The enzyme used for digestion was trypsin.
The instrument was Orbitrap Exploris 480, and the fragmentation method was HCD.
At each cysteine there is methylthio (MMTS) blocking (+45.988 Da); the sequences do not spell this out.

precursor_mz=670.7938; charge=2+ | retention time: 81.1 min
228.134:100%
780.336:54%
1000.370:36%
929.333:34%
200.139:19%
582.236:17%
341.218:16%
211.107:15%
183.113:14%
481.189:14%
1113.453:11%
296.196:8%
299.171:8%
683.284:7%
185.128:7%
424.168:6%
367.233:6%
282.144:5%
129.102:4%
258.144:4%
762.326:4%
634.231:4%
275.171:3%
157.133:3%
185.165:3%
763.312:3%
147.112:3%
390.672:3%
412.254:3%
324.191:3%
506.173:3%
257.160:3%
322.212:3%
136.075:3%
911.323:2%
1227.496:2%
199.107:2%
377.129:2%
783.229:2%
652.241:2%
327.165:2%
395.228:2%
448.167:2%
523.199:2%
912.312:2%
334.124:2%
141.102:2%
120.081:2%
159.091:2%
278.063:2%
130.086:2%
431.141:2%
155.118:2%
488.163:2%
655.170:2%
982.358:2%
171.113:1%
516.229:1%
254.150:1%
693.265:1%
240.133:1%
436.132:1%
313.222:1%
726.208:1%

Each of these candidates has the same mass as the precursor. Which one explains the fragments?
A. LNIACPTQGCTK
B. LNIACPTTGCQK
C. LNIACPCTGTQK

B: LNIACPTTGCQK.

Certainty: confident, 99%
Assigned peaks:
| m/z | ion |
|---|---|
| 147.112 | y1 |
| 275.171 | y2 |
| 424.168 | y3 |
| 481.189 | y4 |
| 582.236 | y5 |
| 683.284 | y6 |
| 780.336 | y7 |
| 390.672 | y7++ |
| 929.333 | y8 |
| 1000.370 | y9 |
| 1113.453 | y10 |
| 1227.496 | y11 |
| 228.134 | b2 |
| 341.218 | b3 |
| 412.254 | b4 |
| 129.102 | y1-H2O |
| 130.086 | y1-NH3 |
| 257.160 | y2-H2O |
| 258.144 | y2-NH3 |
| 762.326 | y7-H2O |
| 763.312 | y7-NH3 |
| 911.323 | y8-H2O |
| 912.312 | y8-NH3 |
| 982.358 | y9-H2O |
| 211.107 | b2-NH3 |
| 324.191 | b3-NH3 |
| 395.228 | b4-NH3 |
| 200.139 | a2 |
| 313.222 | a3 |
| 157.133 | int. IA-CO |
| 171.113 | int. PT-CO |
| 185.128 | int. IA |
| 199.107 | int. PT |
| 278.063 | int. CQ |
| 299.171 | int. NIA |
| 334.124 | int. IAC |
| 436.132 | int. TGCQ |
| 448.167 | int. NIAC |
| 506.173 | int. PTTGC |
| 634.231 | int. PTTGCQ |